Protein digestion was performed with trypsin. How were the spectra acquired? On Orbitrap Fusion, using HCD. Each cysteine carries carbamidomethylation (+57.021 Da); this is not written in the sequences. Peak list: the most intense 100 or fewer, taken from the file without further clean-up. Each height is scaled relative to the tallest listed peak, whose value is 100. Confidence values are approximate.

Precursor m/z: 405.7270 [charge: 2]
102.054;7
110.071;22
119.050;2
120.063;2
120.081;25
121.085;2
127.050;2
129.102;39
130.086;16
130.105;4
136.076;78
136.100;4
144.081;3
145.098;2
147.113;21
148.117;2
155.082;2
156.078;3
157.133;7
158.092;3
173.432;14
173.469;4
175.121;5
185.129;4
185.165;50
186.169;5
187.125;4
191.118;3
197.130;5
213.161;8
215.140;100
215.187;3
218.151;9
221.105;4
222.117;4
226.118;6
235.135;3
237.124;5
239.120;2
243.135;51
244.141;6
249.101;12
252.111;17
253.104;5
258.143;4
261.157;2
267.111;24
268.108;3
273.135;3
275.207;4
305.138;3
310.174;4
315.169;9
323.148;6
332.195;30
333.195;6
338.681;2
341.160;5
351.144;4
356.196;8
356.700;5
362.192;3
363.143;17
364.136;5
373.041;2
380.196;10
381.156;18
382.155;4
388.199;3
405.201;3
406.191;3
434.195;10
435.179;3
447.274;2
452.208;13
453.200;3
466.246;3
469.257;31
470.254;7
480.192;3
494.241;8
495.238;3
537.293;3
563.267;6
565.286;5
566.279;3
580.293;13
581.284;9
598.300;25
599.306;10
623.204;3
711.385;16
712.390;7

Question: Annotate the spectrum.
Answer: 147.113 (y(1)), 218.151 (y(2)), 332.195 (y(3)), 469.257 (y(4)), 235.135 (y(4)^2), 598.300 (y(5)), 711.385 (y(6)), 356.196 (y(6)^2), 213.161 (b(2)), 129.102 (y(1)-H2O), 130.086 (y(1)-NH3), 315.169 (y(3)-NH3), 580.293 (y(5)-H2O), 185.165 (a(2)), 323.148 (internal-HNA), 363.143 (internal-EHN-H2O), 380.196 (internal-LEH), 381.156 (internal-EHN), 494.241 (internal-LEHN), 102.054 (E immonium), 110.071 (H immonium), 130.105 (y(1)-H2O iso1), 148.117 (y(1) iso1), 186.169 (a(2) iso1), 333.195 (y(3) iso1), 356.700 (y(6)^2 iso1), 599.306 (y(5) iso1), 712.390 (y(6) iso1)

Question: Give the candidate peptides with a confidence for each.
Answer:
- VLEHNAK: 99%

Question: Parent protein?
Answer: Phosphoglycerate kinase (pgk, Q8RFN7), residues 46 to 52.

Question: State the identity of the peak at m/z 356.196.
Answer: The peak at m/z 356.196 is assigned to y(6)^2, which represents the last 6 residues (LEHNAK), charge 2+.

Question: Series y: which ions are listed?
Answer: y1, y2, y3, y4, y5 and y6.